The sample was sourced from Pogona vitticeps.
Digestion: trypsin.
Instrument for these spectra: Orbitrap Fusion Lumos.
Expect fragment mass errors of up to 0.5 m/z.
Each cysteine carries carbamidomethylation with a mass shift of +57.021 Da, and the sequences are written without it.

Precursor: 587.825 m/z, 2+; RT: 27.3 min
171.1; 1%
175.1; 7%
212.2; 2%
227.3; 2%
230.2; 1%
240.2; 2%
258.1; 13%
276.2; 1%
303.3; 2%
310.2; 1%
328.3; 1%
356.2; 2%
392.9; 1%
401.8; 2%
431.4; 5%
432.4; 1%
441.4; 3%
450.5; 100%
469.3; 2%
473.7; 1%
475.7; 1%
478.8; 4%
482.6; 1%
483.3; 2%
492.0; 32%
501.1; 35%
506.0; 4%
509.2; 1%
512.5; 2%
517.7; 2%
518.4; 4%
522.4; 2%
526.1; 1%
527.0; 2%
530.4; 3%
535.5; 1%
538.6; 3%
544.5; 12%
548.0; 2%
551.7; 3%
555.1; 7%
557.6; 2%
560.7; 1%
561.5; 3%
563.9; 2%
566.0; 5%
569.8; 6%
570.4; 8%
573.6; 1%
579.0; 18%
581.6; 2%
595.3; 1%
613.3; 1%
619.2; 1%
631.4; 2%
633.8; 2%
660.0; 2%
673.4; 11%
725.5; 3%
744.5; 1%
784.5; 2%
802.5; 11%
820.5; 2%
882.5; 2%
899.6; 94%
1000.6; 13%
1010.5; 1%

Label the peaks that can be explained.
303.3 y2, 431.4 y3, 673.4 y5, 802.5 y6, 401.8 y6^2, 899.6 y7, 450.5 y7^2, 882.5 y7-NH3, 258.1 b3-H2O, 492.0 y8-H2O^2 or b9-H2O^2, 501.1 y8^2 or b9^2, 544.5 y4 or y9^2, 1000.6 y8 or b9, 579.0 parent-H2O^2, 432.4 y3 isotope

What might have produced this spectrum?
SSTPEEIKKR, 99%

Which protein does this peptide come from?
Cofilin-2 isoform X1 (CFL2, A0A6J0V8T1), residues 23 to 32.

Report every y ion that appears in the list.
y2, y3, y5, y6 and y7.

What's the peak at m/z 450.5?
Identity of m/z 450.5: y7^2 - the last 7 residues (PEEIKKR), charge 2+.

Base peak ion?
The annotation at m/z 450.5 is y7^2, which stands for the last 7 residues (PEEIKKR), charge 2+.